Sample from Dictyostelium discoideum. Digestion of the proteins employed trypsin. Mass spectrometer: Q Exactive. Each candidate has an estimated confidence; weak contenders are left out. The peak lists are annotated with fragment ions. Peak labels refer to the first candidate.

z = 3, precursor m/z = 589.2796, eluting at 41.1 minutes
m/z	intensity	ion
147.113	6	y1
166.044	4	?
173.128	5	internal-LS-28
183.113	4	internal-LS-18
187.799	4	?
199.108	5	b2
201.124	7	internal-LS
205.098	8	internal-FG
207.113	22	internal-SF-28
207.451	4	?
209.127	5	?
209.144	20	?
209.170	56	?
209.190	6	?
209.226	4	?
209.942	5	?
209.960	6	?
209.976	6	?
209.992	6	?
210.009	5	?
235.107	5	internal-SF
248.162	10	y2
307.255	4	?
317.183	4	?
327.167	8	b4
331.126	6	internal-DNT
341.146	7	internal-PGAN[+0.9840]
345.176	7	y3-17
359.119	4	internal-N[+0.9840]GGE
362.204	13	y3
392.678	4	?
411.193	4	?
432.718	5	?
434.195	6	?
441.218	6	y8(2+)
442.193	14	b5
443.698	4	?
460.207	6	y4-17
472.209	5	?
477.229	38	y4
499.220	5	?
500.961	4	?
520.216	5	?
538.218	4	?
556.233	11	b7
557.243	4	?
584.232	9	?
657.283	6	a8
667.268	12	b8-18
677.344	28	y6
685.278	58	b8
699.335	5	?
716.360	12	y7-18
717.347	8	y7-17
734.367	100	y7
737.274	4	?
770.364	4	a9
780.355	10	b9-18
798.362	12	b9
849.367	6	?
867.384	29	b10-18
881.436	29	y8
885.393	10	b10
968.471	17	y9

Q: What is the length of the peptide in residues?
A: Its length is 18 residues.

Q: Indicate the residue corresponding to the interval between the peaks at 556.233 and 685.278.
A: Subtraction gives 129.045, which matches the residue mass of glutamate (E) (129.043).

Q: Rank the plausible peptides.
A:
- TPGAN[+0.9840]GGELSFGSIDNTK | 98%